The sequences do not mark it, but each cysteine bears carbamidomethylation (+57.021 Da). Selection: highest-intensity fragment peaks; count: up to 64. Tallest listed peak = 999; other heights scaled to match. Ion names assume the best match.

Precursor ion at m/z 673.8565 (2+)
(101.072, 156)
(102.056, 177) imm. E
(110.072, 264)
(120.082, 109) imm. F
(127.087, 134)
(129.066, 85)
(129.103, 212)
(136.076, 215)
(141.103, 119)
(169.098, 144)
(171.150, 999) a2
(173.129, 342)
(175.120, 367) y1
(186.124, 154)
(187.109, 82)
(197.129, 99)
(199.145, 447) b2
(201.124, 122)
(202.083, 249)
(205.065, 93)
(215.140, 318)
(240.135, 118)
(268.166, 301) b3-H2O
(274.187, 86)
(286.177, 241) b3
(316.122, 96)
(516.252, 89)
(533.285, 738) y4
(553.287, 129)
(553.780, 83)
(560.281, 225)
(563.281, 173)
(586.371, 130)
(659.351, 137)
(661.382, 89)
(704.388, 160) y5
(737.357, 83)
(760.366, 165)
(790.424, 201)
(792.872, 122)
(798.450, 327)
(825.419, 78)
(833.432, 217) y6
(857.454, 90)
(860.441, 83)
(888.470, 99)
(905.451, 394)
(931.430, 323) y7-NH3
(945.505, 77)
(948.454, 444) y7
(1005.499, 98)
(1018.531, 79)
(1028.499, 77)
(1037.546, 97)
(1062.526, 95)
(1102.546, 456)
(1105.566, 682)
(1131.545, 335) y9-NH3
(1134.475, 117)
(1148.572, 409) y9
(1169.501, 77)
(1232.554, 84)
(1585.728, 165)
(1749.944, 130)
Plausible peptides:
1. VVSIDEK(+43.01)PNFR, 90%
Molecular formula: C59H95N17O19
Theoretical neutral mass: 1345.6990 Da
Error: -0.4 ppm
Bond coverage: 7 of 10
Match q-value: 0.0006
Stretches of unproven order: P8-F10

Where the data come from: The sample derives from Enterobacter cloacae. Experimental condition: strain: ATCC 23355; material: cell lysate; extract: streptavidin enrichment of click-labelled proteins. Digestion enzyme: trypsin. The mass spectrometer was Q Exactive Plus. Processing: isotope clusters collapsed and converted to charge 1; other peaks left as measured.